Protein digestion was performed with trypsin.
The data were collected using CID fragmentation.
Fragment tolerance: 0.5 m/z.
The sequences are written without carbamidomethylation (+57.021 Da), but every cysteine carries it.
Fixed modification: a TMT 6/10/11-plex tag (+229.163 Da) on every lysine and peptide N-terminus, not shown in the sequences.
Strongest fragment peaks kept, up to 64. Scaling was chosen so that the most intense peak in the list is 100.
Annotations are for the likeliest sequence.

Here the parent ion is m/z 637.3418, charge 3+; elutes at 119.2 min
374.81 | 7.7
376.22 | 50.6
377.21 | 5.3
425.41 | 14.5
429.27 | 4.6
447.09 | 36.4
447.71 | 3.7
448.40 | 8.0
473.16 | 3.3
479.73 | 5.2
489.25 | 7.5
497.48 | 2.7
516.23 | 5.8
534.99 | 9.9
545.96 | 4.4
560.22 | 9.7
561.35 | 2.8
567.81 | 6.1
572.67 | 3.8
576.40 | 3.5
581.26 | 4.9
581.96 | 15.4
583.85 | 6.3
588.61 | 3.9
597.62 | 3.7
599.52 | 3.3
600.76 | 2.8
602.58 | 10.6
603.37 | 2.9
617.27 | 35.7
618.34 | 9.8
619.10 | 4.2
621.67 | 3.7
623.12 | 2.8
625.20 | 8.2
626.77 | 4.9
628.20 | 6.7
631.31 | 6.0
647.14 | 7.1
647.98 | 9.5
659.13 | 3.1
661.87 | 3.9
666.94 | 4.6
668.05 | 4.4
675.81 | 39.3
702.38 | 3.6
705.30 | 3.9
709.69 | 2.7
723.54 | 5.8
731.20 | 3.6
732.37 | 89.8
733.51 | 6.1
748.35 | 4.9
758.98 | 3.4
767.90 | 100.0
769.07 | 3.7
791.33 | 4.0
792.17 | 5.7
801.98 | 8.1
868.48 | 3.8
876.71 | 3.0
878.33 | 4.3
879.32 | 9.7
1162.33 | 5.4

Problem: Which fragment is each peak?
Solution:
b13++: 767.90
b12++: 732.37
y1: 376.22
b11++: 675.81
y2: 447.09
y4: 617.27
b9++: 581.96
y4 M+1: 618.34
y3: 560.22
b7: 879.32
b3: 489.25
y7++: 516.23
b6: 792.17
b9: 1162.33
y1 M+1: 377.21
y5: 748.35
y3 M+1: 561.35

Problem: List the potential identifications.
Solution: TSASTDSPWMGLAK (99%)

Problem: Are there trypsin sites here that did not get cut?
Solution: None.

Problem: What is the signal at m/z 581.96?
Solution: The peak at m/z 581.96 is assigned to b9++, which represents the first 9 residues (TSASTDSPW), charge 2+.